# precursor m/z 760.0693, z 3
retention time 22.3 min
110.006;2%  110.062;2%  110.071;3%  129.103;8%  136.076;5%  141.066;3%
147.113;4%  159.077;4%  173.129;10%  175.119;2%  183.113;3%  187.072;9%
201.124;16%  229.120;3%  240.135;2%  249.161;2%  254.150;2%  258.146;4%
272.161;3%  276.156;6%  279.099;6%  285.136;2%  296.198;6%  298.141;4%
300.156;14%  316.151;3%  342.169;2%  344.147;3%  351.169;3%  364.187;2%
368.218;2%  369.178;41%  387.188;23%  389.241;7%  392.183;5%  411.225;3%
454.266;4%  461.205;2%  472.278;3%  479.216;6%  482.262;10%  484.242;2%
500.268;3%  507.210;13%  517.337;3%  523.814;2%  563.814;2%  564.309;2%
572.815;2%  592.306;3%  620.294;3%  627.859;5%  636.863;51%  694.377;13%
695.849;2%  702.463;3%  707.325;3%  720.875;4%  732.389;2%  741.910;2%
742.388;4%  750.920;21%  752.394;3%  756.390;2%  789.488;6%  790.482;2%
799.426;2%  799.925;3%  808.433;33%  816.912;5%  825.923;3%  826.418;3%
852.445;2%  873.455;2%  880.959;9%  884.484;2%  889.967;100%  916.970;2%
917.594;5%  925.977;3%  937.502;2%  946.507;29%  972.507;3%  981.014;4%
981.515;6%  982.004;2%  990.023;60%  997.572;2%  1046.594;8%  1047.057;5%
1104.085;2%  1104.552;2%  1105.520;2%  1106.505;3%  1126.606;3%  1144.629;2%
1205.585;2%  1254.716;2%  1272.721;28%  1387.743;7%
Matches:
1) ADISIYDIDPEEKSGKKIEK, 99%
Precursor mass error: +5.3 ppm
Backbone bonds with an ion: 15 of 19
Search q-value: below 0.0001
Source protein: Tungsten containing formylmethanofuran dehydrogenase, subunit A (fwdA, Q6LXU8)
Protein positions: 464-483
Order not fixed by the main ion series: P10-E11, E12-K13, S14-K16
Peaks accounted for:
mz,ion
889.967,y15++
990.023,y17++
636.863,y11++
369.178,b4-H2O
808.433,y14++
946.507,y16++
1272.721,y11
387.188,b4
750.920,y13++
201.124,int IS
300.156,b3
694.377,y12++
507.210,int YDID
482.262,b5-H2O
173.129,int IS-CO
880.959,y15-H2O++
187.072,b2
129.103,y1-H2O
389.241,y3
1387.743,y12
276.156,y2
789.488,y7
981.515,y17-NH3++
279.099,int YD
479.216,int SIYD
136.076,immonium Y
627.859,y11-H2O++
392.183,int IYD
147.113,y1
981.014,y17-H2O++
258.146,y2-H2O
298.141,int DIS-H2O
159.077,a2
517.337,y4
500.268,b5
472.278,a5
272.161,a3
229.120,int DI
799.925,y14-NH3++
316.151,int DIS
344.147,int DID
183.113,int IS-H2O
799.426,y14-H2O++
937.502,y16-H2O++
484.242,int PEEK
741.910,y13-H2O++
364.187,int SIY
1254.716,y11-H2O
1104.085,y19++
523.814,y9++

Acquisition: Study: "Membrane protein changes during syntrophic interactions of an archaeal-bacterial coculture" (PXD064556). The study covers Nitratidesulfovibrio vulgaris str. Hildenborough and Methanococcus maripaludis S2. The sample: treatment: monoculture; material: whole cells; medium: CCMA medium, anaerobic, 37 °C; time: stationary phase. Digestion: trypsin. Data were collected with HCD fragmentation on Orbitrap Exploris 480.